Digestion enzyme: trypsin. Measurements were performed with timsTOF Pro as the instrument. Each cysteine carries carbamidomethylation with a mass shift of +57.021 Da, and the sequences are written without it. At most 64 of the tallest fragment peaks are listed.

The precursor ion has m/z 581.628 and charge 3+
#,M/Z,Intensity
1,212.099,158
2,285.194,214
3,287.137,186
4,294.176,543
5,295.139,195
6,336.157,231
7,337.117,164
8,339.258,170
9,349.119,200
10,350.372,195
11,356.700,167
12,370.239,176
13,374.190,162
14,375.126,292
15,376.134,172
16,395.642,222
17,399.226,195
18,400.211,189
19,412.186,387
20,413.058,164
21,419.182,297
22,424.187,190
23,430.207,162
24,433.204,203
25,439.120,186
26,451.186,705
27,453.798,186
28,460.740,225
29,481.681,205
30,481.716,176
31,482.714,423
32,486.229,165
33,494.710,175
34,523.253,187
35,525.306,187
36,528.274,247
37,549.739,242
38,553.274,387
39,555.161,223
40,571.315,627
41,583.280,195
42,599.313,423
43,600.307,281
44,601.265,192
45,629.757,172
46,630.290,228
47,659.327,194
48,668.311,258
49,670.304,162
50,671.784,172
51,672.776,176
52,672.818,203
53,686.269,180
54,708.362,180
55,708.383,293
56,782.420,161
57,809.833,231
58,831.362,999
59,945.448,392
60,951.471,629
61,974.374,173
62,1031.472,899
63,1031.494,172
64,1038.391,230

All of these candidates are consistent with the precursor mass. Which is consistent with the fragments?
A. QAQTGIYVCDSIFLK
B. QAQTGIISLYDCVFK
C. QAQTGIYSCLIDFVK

The answer is B, QAQTGIISLYDCVFK.

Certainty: secure
Marked peaks: 294.176: y(2) +FK; 553.274: y(4) +CV; 668.311: y(5) +D; 831.362: y(6) +Y; 1031.494: y(8) +SL; 708.362: y(12)++; 486.229: b(5); 599.313: b(6) +I; 412.186: b(4)-NH3; 782.420: b(8)-NH3; 571.315: a(6)